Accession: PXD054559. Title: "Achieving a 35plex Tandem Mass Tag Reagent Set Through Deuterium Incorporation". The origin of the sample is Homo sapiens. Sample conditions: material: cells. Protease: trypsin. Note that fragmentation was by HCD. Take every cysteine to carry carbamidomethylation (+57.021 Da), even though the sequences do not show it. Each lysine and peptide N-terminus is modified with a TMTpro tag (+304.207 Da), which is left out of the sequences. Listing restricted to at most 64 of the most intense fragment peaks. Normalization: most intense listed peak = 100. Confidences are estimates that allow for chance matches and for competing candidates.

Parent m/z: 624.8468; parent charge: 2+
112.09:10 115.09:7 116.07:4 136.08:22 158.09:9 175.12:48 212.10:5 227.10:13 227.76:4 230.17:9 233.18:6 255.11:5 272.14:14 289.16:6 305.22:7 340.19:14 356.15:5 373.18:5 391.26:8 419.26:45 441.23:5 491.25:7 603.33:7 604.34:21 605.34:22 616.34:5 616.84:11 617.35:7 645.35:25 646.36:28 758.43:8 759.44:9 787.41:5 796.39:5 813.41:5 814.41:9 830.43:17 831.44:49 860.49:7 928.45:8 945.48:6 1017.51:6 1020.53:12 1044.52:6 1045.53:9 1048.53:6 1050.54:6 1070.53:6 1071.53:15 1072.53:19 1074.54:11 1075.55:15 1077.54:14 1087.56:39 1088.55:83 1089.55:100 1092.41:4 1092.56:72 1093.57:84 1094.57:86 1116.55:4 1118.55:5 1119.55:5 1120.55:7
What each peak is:
- R-17 immonium, 112.09
- y1-17, 158.09
- y1, 175.12
- y2-17, 272.14
- y2, 289.16
- tag ion, 305.22
- internal PEI, 340.19
- y3-17, 373.18
- a1, 391.26
- b1, 419.26
- internal PEIT, 441.23
- y4, 491.25
- y5, 604.34
- a3, 617.35
- b3, 645.35
- b4, 758.43
- y7-17, 813.41
- y7, 830.43
Likeliest peptide: NPEITTNR 0.99
Chemical formula: C46[13C]7H90N14[15N]2O18 | Theoretical neutral mass: 1247.6795 Da | Cleavages seen: 5 of 7 | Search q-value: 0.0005 | Residues whose order the peaks leave open: P2-E3